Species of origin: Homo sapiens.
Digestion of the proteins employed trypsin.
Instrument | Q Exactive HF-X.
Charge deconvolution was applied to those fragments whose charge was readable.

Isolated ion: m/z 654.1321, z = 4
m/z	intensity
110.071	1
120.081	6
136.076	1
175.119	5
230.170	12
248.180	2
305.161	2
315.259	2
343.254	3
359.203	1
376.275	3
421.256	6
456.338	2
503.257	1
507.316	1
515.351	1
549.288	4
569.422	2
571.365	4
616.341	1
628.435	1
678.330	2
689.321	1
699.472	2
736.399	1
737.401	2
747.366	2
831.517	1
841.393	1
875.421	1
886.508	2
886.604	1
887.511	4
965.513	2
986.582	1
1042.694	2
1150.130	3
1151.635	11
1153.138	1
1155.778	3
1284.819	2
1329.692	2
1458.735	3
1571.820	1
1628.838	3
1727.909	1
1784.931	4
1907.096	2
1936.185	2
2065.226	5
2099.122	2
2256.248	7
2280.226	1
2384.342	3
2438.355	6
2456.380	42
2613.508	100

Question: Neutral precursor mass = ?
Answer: 2612.499 Da. Working: subtract the proton mass 1.00728 from the m/z, then multiply by 4.

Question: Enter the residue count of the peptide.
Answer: Residues: 17.

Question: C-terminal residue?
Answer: Lysine [K].

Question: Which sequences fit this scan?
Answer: [TMT6plex]-GFDEYMK[TMT6plex]ELGVGIALRK[TMT6plex] (prob. 0.99)

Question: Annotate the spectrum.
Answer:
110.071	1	n/a
120.081	6	F immonium
136.076	1	Y immonium
175.119	5	n/a
230.170	12	cleaved tag
248.180	2	n/a
305.161	2	n/a
315.259	2	n/a
343.254	3	n/a
359.203	1	n/a
376.275	3	y1
421.256	6	n/a
456.338	2	n/a
503.257	1	n/a
507.316	1	n/a
515.351	1	y2-NH3
549.288	4	b3
569.422	2	n/a
571.365	4	n/a
616.341	1	n/a
628.435	1	y3-NH3
678.330	2	b4
689.321	1	n/a
699.472	2	y4-NH3
736.399	1	n/a
737.401	2	n/a
747.366	2	n/a
831.517	1	n/a
841.393	1	b5
875.421	1	n/a
886.508	2	n/a
886.604	1	y6
887.511	4	n/a
965.513	2	n/a
986.582	1	n/a
1042.694	2	y8
1150.130	3	n/a
1151.635	11	n/a
1153.138	1	n/a
1155.778	3	y9
1284.819	2	y10
1329.692	2	b7
1458.735	3	b8
1571.820	1	b9
1628.838	3	b10
1727.909	1	b11
1784.931	4	b12
1907.096	2	n/a
1936.185	2	y13
2065.226	5	y14
2099.122	2	n/a
2256.248	7	n/a
2280.226	1	n/a
2384.342	3	n/a
2438.355	6	n/a
2456.380	42	n/a
2613.508	100	precursor

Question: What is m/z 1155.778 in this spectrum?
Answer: Ion y9 is the peak at m/z 1155.778: the last 9 residues (LGVGIALRK), charge 1+.

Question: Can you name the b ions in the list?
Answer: b3, b4, b5, b7, b8, b9, b10, b11 and b12.

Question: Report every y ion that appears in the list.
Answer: y1, y6, y8, y9, y10, y13 and y14.